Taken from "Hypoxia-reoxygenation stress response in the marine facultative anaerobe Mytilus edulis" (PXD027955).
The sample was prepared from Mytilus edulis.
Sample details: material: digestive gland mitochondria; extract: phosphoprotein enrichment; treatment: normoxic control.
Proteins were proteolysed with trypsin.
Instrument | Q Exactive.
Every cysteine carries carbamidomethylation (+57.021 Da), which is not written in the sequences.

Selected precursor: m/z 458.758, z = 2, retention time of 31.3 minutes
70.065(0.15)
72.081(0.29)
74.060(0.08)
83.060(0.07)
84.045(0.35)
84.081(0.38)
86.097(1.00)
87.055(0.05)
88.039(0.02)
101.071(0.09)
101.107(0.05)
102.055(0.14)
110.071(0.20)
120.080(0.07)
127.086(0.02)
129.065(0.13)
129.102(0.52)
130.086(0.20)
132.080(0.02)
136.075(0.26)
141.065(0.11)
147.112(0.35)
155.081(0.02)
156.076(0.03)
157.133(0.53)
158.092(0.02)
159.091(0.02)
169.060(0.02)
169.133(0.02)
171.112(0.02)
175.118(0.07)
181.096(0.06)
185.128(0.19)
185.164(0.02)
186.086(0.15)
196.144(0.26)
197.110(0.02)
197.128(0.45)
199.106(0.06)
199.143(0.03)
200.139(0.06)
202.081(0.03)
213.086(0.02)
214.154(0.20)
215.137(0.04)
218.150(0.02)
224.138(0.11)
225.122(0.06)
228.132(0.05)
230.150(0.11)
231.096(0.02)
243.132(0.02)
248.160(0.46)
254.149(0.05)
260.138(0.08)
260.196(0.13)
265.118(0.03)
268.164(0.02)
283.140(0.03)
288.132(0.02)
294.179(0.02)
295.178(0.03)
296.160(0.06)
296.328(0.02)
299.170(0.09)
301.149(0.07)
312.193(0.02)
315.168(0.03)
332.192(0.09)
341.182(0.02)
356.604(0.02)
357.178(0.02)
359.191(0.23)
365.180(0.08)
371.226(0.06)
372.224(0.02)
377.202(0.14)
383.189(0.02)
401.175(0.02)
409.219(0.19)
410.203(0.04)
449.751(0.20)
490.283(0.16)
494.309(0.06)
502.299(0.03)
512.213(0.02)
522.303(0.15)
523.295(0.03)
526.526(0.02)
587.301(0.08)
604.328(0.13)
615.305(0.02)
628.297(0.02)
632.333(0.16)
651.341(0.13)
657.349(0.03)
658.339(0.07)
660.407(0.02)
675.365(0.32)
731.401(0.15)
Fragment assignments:
- y1, 147.112
- y2, 248.160
- y3, 377.202
- y4, 490.283
- y5, 604.328
- y6, 675.365
- y1-H2O, 129.102
- y1-NH3, 130.086
- y2-H2O, 230.150
- y3-H2O, 359.191
- y5-NH3, 587.301
- y6-H2O, 657.349
- y6-NH3, 658.339
- b2-H2O, 224.138
- b2-NH3, 225.122
- b3-H2O, 295.178
- b3-NH3, 296.160
- b4-H2O, 409.219
- b4-NH3, 410.203
- b5-H2O, 522.303
- b6-H2O, 651.341
- a1, 101.071
- a2, 214.154
- precursor-H2O²⁺, 449.751
- LA-CO internal, 157.133
- AN-CO internal, 158.092
- LA internal, 185.128
- AN internal, 186.086
- NI-CO internal, 200.139
- ET-H2O internal, 213.086
- IE-CO internal, 215.137
- NI internal, 228.132
- ET internal, 231.096
- IE internal, 243.132
- LAN internal, 299.170
- NIE internal, 357.178
- immonium T, 74.060
- immonium E-H2O, 84.045
- immonium K-NH3, 84.081
- immonium L/I, 86.097
- immonium N, 87.055
- immonium K, 101.107
- immonium E, 102.055
First choice: QLANIETK
Certainty: almost certain
Elemental formula: C39H69N11O14
Explained intensity: 66%
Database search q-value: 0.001
Observed mass: 915.501 Da
Order taken from the database: Q1-L2